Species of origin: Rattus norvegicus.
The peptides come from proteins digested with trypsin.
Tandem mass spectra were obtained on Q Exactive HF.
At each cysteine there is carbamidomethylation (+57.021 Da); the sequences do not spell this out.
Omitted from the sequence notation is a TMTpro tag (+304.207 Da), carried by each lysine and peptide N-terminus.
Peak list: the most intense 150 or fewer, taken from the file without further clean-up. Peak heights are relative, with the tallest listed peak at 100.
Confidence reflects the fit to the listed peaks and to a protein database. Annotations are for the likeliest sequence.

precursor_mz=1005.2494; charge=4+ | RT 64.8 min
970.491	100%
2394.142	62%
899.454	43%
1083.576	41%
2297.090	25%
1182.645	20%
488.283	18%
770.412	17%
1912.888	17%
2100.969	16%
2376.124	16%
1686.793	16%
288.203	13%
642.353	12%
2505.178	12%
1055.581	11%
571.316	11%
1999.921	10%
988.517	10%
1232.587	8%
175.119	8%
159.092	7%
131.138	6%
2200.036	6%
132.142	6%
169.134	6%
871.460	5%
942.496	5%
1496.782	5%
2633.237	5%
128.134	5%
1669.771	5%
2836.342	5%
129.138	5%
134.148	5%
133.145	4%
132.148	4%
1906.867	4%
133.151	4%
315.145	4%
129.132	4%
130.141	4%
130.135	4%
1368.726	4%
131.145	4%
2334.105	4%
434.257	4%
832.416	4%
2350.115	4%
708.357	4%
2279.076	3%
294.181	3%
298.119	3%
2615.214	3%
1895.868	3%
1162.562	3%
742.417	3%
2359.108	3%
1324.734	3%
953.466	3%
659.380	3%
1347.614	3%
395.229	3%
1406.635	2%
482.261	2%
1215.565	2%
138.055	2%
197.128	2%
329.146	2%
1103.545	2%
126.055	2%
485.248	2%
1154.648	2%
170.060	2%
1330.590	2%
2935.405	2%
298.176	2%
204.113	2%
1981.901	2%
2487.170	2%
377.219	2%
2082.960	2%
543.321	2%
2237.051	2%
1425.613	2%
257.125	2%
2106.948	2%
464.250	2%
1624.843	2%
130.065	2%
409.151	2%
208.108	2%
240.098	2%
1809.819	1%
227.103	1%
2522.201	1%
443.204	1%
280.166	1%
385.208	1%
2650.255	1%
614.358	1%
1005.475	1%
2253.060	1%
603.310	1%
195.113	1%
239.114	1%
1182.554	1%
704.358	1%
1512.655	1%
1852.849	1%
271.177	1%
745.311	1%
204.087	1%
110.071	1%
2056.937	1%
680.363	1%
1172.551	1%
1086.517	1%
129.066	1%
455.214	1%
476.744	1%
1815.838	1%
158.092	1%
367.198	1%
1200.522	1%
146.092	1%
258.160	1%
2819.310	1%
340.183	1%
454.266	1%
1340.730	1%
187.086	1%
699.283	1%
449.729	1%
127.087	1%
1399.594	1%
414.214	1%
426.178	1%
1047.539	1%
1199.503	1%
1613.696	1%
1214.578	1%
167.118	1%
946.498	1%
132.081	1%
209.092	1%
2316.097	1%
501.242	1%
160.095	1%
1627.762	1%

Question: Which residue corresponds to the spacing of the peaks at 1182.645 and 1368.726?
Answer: The residue matching the gap of 186.081 is tryptophan (W), residue mass 186.079.

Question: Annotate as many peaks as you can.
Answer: 175.12 = y1; 288.20 = y2; 488.28 = y4; 603.31 = y5; 704.36 = y6; 832.42 = y7; 988.52 = y8; 1103.55 = y9; 1232.59 = y10; 1347.61 = y11; 1686.79 = y14; 1815.84 = y15; 1912.89 = y16; 1999.92 = y17; 2100.97 = y18; 2200.04 = y19; 2297.09 = y20; 2394.14 = y21; 2522.20 = y22; 2650.26 = y23; 2836.34 = y24; 2935.41 = y25; 434.26 = b1; 571.32 = b2; 642.35 = b3; 770.41 = b4; 899.45 = b5; 970.49 = b6; 1083.58 = b7; 1182.65 = b8; 1368.73 = b9; 1496.78 = b10; 1624.84 = b11; 158.09 = y1-17; 271.18 = y2-17; 1086.52 = y9-17; 1214.58 = y10-18; 1215.57 = y10-17; 1330.59 = y11-17; 1669.77 = y14-17; 1895.87 = y16-17; 1981.90 = y17-18; 2082.96 = y18-18; 2279.08 = y20-18; 2376.12 = y21-18; 2505.18 = y22-17; 2633.24 = y23-17; 2819.31 = y24-17; 953.47 = b6-17; 476.74 = b6-18^2+; 543.32 = a2; 614.36 = a3; 742.42 = a4; 871.46 = a5; 942.50 = a6; 1055.58 = a7; 1154.65 = a8; 1340.73 = a9; 167.12 = internal-PP-28; 169.13 = internal-PV-28; 195.11 = internal-PP; 197.13 = internal-PV; 209.09 = internal-PE-18; 227.10 = internal-PE; 257.13 = internal-QQ; 280.17 = internal-PVT-18; 294.18 = internal-PPV; 298.18 = internal-PVT; 315.15 = internal-WQ; 329.15 = internal-AQE; 385.21 = internal-PVTS; 395.23 = internal-PPVT; 414.21 = internal-VWQ; 443.20 = internal-WQQ; 455.21 = internal-PLED; 482.26 = internal-PPVTS; 501.24 = internal-DRQT; 699.28 = internal-PLEDED; 110.07 = immonium H; 159.09 = immonium W; 128.13 = reporter; 129.13 = reporter; 129.14 = reporter; 130.14 = reporter; 130.14 = reporter; 131.14 = reporter; 131.15 = reporter; 132.14 = reporter; 132.15 = reporter; 133.15 = reporter; 133.15 = reporter; 134.15 = reporter; 160.10 = immonium W isotope

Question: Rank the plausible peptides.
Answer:
1. EHAQEAIVWQQPPVTSPEPLEDEDRQTDAELR [0.99]